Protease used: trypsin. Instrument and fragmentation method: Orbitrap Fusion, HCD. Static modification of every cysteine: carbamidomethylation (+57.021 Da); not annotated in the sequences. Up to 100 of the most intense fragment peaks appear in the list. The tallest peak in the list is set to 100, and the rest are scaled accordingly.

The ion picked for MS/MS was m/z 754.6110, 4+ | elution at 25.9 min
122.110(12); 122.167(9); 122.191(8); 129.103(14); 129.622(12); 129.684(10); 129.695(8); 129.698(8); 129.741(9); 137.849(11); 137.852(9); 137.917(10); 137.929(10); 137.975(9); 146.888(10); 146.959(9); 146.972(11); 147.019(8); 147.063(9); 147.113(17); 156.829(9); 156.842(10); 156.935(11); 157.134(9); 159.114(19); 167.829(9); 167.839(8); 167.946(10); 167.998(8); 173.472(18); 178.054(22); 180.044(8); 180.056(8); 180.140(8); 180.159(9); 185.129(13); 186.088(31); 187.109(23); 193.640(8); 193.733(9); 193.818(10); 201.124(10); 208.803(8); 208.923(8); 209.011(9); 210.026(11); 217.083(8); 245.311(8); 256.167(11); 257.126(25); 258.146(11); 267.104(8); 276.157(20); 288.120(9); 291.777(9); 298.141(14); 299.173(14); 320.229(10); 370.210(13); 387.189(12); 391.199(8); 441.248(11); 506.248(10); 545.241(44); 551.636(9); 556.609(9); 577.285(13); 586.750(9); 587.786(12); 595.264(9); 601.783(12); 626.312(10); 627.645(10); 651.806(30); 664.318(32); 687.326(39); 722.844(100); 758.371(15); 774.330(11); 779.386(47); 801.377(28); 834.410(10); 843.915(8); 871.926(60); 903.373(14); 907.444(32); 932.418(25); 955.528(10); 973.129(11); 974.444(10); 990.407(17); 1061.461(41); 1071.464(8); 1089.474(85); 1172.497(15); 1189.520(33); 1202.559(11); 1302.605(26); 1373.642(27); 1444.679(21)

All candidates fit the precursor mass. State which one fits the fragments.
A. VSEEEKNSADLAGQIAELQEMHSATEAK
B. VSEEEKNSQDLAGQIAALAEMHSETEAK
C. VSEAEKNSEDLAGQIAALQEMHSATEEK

Option: C; peptide: VSEAEKNSEDLAGQIAALQEMHSATEEK.

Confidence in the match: 0.99
Peak labels:
- 129.10: y1-H2O
- 147.11: y1
- 157.13: int LA-CO
- 159.11: a2
- 185.13: int LA
- 186.09: int GQ
- 187.11: b2
- 217.08: int SE
- 256.17: int IAA
- 257.13: int AGQ
- 258.15: y2-H2O
- 276.16: y2
- 288.12: int SEA
- 298.14: b3-H2O
- 299.17: int GQI
- 370.21: int LAGQ
- 387.19: b4
- 506.25: y4
- 545.24: b10(2+)
- 577.29: y5
- 586.75: y10-NH3(2+)
- 595.26: y10(2+)
- 601.78: b11(2+)
- 626.31: b6-H2O
- 651.81: y11(2+)
- 664.32: y6
- 687.33: y12(2+)
- 722.84: y13(2+)
- 758.37: b7
- 779.39: y14(2+)
- 801.38: y7
- 834.41: y15-H2O(2+)
- 871.93: y16(2+)
- 907.44: y17(2+)
- 932.42: y8
- 974.44: b9
- 1061.46: y9
- 1071.46: b10-H2O
- 1089.47: b10
- 1172.50: y10-NH3
- 1189.52: y10
- 1202.56: b11
- 1302.61: y11
- 1373.64: y12
- 1444.68: y13